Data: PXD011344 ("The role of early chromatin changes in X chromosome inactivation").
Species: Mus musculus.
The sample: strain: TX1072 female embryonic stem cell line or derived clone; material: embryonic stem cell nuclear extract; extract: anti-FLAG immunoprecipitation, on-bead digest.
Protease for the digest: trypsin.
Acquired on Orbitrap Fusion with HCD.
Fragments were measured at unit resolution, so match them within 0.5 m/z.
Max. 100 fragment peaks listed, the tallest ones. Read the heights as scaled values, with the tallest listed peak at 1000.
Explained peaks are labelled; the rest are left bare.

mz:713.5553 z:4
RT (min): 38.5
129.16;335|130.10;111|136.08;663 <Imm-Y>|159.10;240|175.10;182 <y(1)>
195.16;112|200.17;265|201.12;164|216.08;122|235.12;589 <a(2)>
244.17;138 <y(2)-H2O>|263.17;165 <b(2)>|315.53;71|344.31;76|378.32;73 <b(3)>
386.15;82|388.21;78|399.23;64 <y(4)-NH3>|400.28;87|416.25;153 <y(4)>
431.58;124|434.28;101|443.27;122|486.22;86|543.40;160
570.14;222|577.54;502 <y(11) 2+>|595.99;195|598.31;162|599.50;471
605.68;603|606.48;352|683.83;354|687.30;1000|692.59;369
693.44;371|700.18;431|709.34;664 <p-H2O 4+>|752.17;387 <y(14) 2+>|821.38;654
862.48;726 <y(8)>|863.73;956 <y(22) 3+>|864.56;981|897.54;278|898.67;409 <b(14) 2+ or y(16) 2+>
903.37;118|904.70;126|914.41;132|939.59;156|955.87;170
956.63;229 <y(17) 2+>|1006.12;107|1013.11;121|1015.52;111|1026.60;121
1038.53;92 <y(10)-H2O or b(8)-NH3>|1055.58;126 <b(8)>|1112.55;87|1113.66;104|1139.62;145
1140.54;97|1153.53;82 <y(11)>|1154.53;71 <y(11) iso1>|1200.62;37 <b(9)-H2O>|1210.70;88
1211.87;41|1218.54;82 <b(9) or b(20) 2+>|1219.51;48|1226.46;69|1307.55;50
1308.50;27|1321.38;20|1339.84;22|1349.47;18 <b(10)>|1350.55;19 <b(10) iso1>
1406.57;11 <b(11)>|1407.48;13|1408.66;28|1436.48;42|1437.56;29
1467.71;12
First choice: YVDEYRNDYMGYEPGHPYGEPGSR
ID confidence: very high
Precursor mass error: -2.1 ppm | Share of listed intensity explained: 37% | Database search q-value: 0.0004 | Precursor neutral mass: 2850.192 Da